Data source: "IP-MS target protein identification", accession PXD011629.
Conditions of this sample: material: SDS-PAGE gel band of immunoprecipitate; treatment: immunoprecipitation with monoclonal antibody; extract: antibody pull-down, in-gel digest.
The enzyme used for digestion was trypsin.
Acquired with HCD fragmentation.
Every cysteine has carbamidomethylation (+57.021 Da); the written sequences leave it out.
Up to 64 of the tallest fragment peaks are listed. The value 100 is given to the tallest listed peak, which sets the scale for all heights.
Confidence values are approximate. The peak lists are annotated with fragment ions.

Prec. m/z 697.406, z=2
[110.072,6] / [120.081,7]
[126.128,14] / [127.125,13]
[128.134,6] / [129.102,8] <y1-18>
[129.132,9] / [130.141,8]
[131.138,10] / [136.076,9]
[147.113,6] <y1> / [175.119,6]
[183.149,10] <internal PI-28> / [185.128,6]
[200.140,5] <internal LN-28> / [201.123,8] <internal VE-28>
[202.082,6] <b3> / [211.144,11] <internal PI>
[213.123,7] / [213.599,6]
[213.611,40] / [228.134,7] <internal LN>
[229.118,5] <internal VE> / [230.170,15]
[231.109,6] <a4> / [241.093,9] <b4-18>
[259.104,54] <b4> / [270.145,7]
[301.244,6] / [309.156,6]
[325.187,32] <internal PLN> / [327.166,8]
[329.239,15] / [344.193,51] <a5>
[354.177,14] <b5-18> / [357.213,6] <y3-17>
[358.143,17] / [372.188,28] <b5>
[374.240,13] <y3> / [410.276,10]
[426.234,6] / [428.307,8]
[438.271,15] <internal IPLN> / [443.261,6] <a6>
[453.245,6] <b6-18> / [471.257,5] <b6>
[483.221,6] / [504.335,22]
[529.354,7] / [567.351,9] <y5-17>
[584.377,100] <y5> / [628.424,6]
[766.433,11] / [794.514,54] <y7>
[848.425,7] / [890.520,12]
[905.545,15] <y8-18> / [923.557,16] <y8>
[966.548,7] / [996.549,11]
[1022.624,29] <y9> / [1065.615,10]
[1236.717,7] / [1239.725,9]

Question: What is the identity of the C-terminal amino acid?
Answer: Lysine, written K.

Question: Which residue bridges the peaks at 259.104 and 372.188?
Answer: For a gap of 113.084, the match is leucine or isoleucine (L/I), with residue mass 113.084.

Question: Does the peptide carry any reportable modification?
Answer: No, there is none to report.

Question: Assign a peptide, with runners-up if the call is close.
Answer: SGGGIVEPIPLNIK (confidence 0.99)

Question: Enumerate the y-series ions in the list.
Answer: y1, y3, y5, y7, y8 and y9.

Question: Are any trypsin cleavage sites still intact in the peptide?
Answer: No missed cleavages.